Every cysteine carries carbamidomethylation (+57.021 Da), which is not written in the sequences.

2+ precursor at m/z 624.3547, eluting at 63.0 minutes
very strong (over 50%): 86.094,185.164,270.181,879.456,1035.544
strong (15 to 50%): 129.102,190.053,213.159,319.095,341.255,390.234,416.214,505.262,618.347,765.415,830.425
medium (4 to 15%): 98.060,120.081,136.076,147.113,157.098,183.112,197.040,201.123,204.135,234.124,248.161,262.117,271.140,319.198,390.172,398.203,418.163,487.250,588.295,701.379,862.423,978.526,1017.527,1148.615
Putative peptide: VLGVNFIDAATK
Estimated confidence: 99%
Close rivals: n/a
Molecular formula: C57H94N14O17; Matched intensity: 75%; Protein match: Carbamoyl phosphate synthase arginine-specific large chain, mitochondrial (SMACR_04331, A0A8S9A1H8); Protein positions: 900-911; Neutral mass: 1246.695 Da; Order taken from the database: V1-L2
Fragment annotation: 86.09 -> immonium L/I; 120.08 -> immonium F; 129.10 -> y1-H2O; 147.11 -> y1; 157.10 -> int(GV); 185.16 -> a2; 213.16 -> b2; 234.12 -> int(NF-CO); 248.16 -> y2; 262.12 -> int(NF); 270.18 -> b3; 271.14 -> int(GVN); 319.20 -> y3; 390.23 -> y4; 487.25 -> y5-H2O; 505.26 -> y5; 618.35 -> y6; 765.42 -> y7; 862.42 -> y8-NH3; 879.46 -> y8; 978.53 -> y9; 1017.53 -> y10-H2O; 1035.54 -> y10

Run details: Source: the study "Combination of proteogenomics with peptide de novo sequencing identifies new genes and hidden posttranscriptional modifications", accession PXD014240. The sample was obtained from Sordaria macrospora. Conditions of this sample: strain: R19027 (wild type); genotype: wild type; genome: PRJNA391581; material: mycelium; time: 7 days; medium: BMM liquid medium; method: trypsin digestion, pH 8. The proteins had been digested by trypsin.